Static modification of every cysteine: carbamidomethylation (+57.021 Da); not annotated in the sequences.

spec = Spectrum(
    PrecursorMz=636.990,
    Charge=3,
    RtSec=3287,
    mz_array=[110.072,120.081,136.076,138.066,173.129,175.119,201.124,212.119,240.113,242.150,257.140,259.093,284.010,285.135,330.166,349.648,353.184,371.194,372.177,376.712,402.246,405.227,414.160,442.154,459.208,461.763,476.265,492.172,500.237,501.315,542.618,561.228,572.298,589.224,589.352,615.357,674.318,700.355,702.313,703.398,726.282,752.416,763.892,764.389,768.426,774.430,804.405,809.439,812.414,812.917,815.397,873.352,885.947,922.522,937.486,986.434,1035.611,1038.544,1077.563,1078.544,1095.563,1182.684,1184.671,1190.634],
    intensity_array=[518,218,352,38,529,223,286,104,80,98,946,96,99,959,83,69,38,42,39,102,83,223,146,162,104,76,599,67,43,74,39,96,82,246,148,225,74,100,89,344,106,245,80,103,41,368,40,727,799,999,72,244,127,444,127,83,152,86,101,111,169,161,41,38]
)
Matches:
1. SLEELQIGTYANIAMVR isolated at M+1 85%
2. SLEELQ[+0.9840]IGTYANIAMVR 5%
A deamidated peptide is hard to tell from a heavier isotope of the unmodified one.
PTMs: none; Theoretical neutral mass: 1906.9822 Da; Intensity explained: 32%; Bond coverage: 14 of 16; Source protein: 5'-AMP-activated protein kinase subunit gamma-1 (PRKAG1, P54619); Taxon: Homo sapiens; Measured neutral mass: 1907.948 Da (M+1 peak)
Peak annotations, taking the likeliest candidate: Y immonium (136.076) | a2 (173.129) | y1 (175.119) | b2 (201.124) | b3 (330.166) | ELQ-H2O internal (353.184) | ELQ internal (371.194) | LEE internal (372.177) | y3 (405.227) | b4 (459.208) | y4 (476.265) | EELQ internal (500.237) | b5 (572.298) | y5 (589.352) | b6 (700.355) | y6 (703.398) | y7 (774.430) | y8 (937.486) | y9 (1038.544) | y10-H2O (1077.563) | y10-NH3 (1078.544) | y10 (1095.563) | y11-H2O (1190.634)

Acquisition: The sample analysed here came from Homo sapiens. Proteins were cut into peptides with trypsin. Fragmentation type: HCD.